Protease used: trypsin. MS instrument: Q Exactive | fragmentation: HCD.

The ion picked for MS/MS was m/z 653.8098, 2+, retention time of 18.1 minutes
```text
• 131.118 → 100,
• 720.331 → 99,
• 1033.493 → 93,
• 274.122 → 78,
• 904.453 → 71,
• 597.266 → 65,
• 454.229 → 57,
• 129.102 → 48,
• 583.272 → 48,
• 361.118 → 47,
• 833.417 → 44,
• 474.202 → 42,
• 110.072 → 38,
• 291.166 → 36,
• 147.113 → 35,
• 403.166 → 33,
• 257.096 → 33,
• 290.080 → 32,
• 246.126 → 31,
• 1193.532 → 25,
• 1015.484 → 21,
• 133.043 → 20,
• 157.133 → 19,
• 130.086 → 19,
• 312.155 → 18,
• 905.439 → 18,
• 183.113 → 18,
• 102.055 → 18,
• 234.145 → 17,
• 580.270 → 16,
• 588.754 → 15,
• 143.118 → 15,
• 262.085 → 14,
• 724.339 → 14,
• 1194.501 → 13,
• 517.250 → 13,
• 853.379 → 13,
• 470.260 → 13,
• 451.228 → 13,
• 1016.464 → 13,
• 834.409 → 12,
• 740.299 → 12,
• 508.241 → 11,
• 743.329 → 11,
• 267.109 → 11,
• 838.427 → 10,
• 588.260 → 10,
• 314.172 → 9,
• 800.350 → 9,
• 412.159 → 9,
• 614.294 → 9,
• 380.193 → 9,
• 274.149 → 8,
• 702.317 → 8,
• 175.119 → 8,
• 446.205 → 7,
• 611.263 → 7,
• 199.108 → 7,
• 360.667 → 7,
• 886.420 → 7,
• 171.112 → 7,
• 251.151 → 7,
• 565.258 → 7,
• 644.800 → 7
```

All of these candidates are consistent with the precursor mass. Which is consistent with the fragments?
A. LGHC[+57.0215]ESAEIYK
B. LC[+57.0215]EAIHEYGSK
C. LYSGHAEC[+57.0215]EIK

B.

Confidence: confident, 99%
What each peak is: y6 (720.331), y9 (1033.493), b2 (274.122), y8 (904.453), y10^2 (597.266), y4 (454.229), y1-18 (129.102), y5 (583.272), int(C[+57.0215]EA) (361.118), y7 (833.417), b4 (474.202), imm H (110.072), y3 (291.166), y1 (147.113), b3 (403.166), int(C[+57.0215]E) (290.080), a2 (246.126), y10 (1193.532), y9-18 (1015.484), imm C(cam) (133.043), y1-17 (130.086), imm E (102.055), y2 (234.145), y10-17^2 (588.754), int(C[+57.0215]E-28) (262.085), b6 (724.339), y9^2 (517.250), b7 (853.379), int(EAIH) (451.228), y9-18^2 (508.241), int(HE) (267.109), y10-18^2 (588.260), int(EAI) (314.172), int(IHE) (380.193), y6-18 (702.317), a4 (446.205), y6^2 (360.667), int(IH) (251.151), y5-18 (565.258), parent-18^2 (644.800)